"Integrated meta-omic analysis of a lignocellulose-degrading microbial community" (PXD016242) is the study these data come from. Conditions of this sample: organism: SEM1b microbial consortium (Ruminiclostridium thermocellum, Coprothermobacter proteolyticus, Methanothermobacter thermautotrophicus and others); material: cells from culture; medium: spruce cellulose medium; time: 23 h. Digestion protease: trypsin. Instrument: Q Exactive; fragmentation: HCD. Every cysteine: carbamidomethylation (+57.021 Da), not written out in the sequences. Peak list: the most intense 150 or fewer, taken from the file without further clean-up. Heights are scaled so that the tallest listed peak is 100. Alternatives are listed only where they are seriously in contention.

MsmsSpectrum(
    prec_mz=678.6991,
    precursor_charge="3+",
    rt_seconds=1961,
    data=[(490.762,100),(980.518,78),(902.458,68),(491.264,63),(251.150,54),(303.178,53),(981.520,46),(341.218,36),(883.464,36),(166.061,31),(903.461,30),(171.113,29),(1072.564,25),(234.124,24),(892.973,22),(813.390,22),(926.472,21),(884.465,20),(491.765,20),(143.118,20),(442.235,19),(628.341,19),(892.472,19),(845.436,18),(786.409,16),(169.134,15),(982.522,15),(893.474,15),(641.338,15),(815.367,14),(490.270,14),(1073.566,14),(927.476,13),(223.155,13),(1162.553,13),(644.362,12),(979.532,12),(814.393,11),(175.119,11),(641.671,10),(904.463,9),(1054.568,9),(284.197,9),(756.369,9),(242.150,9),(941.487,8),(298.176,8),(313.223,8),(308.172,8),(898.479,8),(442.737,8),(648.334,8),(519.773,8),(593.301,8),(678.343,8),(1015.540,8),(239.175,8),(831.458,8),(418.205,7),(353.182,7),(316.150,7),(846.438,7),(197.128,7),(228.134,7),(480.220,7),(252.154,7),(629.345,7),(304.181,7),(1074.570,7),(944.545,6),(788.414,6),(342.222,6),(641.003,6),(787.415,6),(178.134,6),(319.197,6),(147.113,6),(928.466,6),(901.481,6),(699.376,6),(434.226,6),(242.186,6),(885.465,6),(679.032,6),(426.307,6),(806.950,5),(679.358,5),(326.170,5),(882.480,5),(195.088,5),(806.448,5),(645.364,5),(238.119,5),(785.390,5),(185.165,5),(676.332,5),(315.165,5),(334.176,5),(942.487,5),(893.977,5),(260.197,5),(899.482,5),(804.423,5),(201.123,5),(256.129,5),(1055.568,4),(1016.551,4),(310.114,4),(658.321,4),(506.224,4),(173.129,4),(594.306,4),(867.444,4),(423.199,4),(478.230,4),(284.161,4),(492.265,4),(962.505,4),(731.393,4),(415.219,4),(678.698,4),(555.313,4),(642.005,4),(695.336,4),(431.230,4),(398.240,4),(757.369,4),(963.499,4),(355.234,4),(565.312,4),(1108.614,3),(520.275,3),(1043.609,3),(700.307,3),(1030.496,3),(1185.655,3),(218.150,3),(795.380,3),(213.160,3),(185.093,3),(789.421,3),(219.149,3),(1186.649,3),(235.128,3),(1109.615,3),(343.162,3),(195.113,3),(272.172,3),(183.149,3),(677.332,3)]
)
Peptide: IHGN[Deamidated]GLYGLKPPSAPLN[Deamidated]AGR
Estimated confidence: 0.99
Formula: C91H144N26O27
Calculated mass: 2033.0694 Da
Intensity explained: 60%
Bond coverage: 17 of 19
Protein match: 3-phosphoshikimate 1-carboxyvinyltransferase (aroA, A3DGD9)
Measured neutral mass: 2033.075 Da
Order taken from the database: P15-L16, A18-G19
Marked peaks: 490.762 (y10++), 980.518 (y10), 491.264 (y10++ 13C), 251.150 (b2), 303.178 (y3), 981.520 (y10 13C), 883.464 (y9), 171.113 (internal GL), 892.973 (b18-H2O++), 813.390 (b8), 926.472 (b9), 884.465 (y9 13C), 491.765 (y10++ 13C2), 143.118 (internal GL-CO), 442.235 (y9++), 628.341 (y6), 892.472 (y18++), 786.409 (y8), 982.522 (y10 13C2), 893.474 (b18-H2O++ 13C), 641.338 (y19+++ 13C), 927.476 (b9 13C), 223.155 (a2), 814.393 (b8 13C), 175.119 (y1), 641.671 (y19+++ 13C2), 1054.568 (b10), 756.369 (b7), 308.172 (b3), 898.479 (a9), 442.737 (y9++ 13C), 593.301 (b6), 418.205 (y4), 353.182 (internal PPSA), 480.220 (b5), 252.154 (b2 13C), 629.345 (y6 13C), 304.181 (y3 13C), 788.414 (y8 13C2), 641.003 (y19+++), 787.415 (y8 13C), 699.376 (y7), 242.186 (internal LK), 885.465 (y9 13C2), 679.032 (precursor+++ 13C), 806.950 (y16++ 13C), 326.170 (internal PLN[Deamidated]), 195.088 (internal HG), 806.448 (y16++), 238.119 (internal PSA-H2O), 785.390 (a8), 334.176 (internal GLY), 893.977 (b18-H2O++ 13C2), 899.482 (a9 13C), 256.129 (internal PSA), 1055.568 (b10 13C), 310.114 (internal HGN[Deamidated]), 594.306 (b6 13C), 423.199 (b4), 492.265 (y10++ 13C3), 962.505 (y10-H2O), 678.698 (precursor+++), 642.005 (y19+++ 13C3), 757.369 (b7 13C), 565.312 (a6), 1108.614 (y11), 795.380 (b8-H2O), 185.093 (internal PS), 789.421 (y8 13C3), 1109.615 (y11 13C), 343.162 (internal GN[Deamidated]GL), 195.113 (internal PP)